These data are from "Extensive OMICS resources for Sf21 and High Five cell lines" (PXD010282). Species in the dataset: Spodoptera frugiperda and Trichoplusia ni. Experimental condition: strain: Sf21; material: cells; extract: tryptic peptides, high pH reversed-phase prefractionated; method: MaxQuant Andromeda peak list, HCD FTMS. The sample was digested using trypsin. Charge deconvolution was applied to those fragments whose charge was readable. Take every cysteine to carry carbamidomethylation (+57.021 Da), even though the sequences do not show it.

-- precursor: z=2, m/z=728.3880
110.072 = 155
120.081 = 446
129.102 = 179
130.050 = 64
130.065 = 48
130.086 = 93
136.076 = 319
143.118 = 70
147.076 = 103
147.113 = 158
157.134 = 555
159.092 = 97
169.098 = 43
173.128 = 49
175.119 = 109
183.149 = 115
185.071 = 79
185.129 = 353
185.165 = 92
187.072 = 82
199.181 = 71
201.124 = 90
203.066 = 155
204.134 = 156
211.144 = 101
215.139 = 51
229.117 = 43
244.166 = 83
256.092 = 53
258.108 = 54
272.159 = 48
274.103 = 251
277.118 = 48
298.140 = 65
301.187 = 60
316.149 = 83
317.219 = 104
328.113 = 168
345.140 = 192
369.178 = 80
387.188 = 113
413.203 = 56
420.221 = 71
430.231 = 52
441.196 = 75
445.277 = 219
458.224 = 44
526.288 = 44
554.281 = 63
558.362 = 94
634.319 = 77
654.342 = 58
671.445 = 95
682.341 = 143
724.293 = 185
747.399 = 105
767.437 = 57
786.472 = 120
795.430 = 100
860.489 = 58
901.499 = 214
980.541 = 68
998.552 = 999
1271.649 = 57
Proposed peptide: EVSAAREEVPGRR (confidence 90%)
Chemical formula: C59H102N22O21
Share of listed intensity explained: 22%
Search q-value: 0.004
Measured neutral mass: 1454.761 Da
Order taken from the database: E1-V2, R6-R12
Peak identities: 998.552 [y8], 387.188 [b4], 175.119 [y1], 201.124 [a2], 316.149 [b3], 369.178 [b4-H2O], 980.541 [y8-H2O], 298.140 [b3-H2O], 554.281 [b11-H2O++], 430.231 [a5], 526.288 [y9-H2O++], 458.224 [b5], 229.117 [b2]